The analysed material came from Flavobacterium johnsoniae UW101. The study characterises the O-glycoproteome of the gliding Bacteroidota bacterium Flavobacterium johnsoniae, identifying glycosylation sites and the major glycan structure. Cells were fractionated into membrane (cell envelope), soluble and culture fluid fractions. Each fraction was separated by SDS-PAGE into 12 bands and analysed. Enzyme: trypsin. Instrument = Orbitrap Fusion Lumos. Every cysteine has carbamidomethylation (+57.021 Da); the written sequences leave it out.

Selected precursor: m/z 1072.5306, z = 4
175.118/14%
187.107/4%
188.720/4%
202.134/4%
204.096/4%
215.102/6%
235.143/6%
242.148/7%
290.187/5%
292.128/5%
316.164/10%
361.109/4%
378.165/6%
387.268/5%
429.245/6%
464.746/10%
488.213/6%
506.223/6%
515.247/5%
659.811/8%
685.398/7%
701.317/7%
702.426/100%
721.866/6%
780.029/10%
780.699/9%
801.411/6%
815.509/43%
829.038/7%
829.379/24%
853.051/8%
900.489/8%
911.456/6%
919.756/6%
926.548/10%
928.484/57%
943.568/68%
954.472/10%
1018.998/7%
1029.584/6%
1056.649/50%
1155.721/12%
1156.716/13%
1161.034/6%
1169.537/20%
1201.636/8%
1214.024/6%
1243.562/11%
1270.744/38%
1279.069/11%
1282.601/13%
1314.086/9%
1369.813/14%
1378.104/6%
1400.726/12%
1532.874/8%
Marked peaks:
175.12	y1
387.27	y3
702.43	y6
815.51	y7
943.57	y8
1056.65	y9
1155.72	y10
1270.74	y11
1369.81	y12
1532.87	y13
928.48	b8
464.75	b8^2
954.47	b17^2
1019.00	b18^2
1169.54	b21^2
780.03	b21^3
829.04	b22^3
1314.09	b24^2
685.40	y6-NH3
926.55	y8-NH3
911.46	b8-NH3
1161.03	b21-NH3^2
900.49	a8
187.11	internal-VS
215.10	internal-VD
242.15	internal-LQ
292.13	internal-QY
316.16	internal-PAF
378.17	internal-ETF
429.25	internal-IPAF
506.22	internal-QYVD
1156.72	y10 M+1
Candidate: KVSETFHVPTVTDIHTN(+0.98)EDADM(+15.99)AAQYVDVLQIPAFLVR (70%)
Precursor neutral mass: 4286.093 Da